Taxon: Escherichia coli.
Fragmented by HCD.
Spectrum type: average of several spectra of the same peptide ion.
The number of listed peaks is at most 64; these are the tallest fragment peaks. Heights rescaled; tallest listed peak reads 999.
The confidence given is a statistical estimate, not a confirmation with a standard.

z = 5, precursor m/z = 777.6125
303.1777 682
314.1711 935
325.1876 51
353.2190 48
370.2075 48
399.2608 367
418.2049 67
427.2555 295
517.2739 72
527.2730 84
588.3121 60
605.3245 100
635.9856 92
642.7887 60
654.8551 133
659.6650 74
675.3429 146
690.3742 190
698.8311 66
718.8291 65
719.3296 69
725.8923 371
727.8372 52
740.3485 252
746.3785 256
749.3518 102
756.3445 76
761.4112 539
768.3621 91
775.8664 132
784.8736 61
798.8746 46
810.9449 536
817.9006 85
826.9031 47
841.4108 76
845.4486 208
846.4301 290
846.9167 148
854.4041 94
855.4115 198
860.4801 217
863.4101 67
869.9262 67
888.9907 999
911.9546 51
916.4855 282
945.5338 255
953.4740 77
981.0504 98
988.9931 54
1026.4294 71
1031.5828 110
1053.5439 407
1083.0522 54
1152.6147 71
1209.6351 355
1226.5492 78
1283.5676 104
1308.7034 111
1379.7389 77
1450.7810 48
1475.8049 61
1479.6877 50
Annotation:
- 303.1777: y2
- 418.2049: y3
- 517.2739: y4
- 588.3121: y5
- 675.3429: y6
- 746.3785: y7
- 845.4486: y8
- 916.4855: y9
- 1053.5439: y10
- 527.2730: y10²⁺
- 1152.6147: y11
- 1209.6351: y12
- 605.3245: y12²⁺
- 1308.7034: y13
- 654.8551: y13²⁺
- 1379.7389: y14
- 690.3742: y14²⁺
- 1450.7810: y15
- 725.8923: y15²⁺
- 761.4112: y16²⁺
- 810.9449: y17²⁺
- 860.4801: y18²⁺
- 888.9907: y19²⁺
- 945.5338: y20²⁺
- 981.0504: y21²⁺
- 1031.5828: y22²⁺
- 314.1711: b3
- 427.2555: b4
- 826.9031: b16²⁺
- 855.4115: b17²⁺
- 911.9546: b18²⁺
- 1083.0522: b22²⁺
- 768.3621: b15-H2O²⁺
- 817.9006: b16-H2O²⁺
- 953.4740: b19-H2O²⁺
- 988.9931: b20-H2O²⁺
- 399.2608: a4
Best match: VVDIPQMGTHSTADTVGLTALGVVAAAVGVHAVASAVDQR
Reliability: confident
Other contenders: none
Theoretical neutral mass: 3883.0262 Da | Share of listed intensity explained: 78%